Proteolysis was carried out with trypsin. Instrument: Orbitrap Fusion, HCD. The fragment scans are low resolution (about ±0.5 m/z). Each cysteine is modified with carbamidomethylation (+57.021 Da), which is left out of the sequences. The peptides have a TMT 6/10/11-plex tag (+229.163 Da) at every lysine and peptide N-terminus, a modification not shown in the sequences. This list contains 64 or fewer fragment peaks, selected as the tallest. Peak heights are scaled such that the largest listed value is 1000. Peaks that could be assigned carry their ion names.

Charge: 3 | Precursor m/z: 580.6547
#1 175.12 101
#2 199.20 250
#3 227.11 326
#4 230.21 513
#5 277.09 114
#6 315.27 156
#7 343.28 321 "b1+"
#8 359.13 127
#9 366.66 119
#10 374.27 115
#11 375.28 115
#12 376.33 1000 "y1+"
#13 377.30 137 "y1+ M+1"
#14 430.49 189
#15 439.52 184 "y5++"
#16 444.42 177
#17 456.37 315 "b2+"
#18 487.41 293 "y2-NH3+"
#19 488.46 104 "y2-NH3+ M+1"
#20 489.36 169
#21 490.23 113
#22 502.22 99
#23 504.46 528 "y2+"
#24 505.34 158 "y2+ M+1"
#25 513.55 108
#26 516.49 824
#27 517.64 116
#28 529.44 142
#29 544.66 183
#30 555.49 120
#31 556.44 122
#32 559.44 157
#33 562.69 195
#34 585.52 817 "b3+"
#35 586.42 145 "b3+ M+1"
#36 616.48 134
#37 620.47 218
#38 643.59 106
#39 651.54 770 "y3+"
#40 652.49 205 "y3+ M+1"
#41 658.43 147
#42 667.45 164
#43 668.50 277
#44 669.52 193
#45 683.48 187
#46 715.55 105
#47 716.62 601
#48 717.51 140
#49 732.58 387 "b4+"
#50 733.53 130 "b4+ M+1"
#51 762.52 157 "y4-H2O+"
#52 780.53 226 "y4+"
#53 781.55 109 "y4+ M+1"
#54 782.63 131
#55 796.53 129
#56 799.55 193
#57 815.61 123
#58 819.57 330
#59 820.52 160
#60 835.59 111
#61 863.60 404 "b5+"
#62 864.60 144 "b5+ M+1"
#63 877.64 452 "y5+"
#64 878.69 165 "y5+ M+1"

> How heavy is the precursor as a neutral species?
1738.942 Da = 3 × (m/z − 1.00728).

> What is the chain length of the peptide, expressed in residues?
Residues: 10.

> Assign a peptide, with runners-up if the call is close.
IIEM[+15.9949]MPEFQK 0.85 / IIEMM[+15.9949]PEFQK 0.15

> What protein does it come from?
Cytosolic 5'-nucleotidase 3A (NT5C3A, Q9H0P0), residues 48 to 57.